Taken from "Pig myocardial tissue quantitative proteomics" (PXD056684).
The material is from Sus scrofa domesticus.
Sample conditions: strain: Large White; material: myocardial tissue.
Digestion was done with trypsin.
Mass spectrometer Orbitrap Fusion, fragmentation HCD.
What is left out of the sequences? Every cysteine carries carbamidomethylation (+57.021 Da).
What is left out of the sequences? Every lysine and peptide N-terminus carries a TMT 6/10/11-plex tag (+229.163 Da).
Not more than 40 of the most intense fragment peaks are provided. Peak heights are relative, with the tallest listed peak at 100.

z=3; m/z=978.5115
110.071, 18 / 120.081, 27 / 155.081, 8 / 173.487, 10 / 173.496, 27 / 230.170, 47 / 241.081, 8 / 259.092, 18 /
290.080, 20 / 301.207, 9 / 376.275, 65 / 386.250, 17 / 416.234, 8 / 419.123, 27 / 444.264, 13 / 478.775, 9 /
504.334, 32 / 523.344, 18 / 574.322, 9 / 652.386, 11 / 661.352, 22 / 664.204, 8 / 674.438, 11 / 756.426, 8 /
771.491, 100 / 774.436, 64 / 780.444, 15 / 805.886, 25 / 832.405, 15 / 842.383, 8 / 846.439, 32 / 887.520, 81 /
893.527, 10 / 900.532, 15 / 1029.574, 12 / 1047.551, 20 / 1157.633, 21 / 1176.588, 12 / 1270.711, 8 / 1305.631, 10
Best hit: ALCSLICEEMNILGAEEPGIQK - firm, 99%
Theoretical neutral mass: 2932.5114 Da
Share of listed intensity explained: 72%
Cleavages seen: 16 of 21
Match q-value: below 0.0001
Measured neutral mass: 2932.513 Da
Order not shown by the fragments: L2-C3, M10-I12, G14-A15, G19-I20
Fragment annotation: int. PG at 155.08, cleaved tag at 230.17, int. EE-H2O at 241.08, int. EE at 259.09, int. CE at 290.08, b(1) at 301.21, y(1) at 376.28, y(5)^2 at 386.25, int. CEE at 419.12, y(2) at 504.33, b(3) at 574.32, b(4) at 661.35, y(4) at 674.44, b(5)-H2O at 756.43, y(5) at 771.49, b(5) at 774.44, b(6) at 887.52, y(6) at 900.53, y(7) at 1029.57, b(7) at 1047.55, y(9) at 1157.63, b(8) at 1176.59, y(10) at 1270.71, b(9) at 1305.63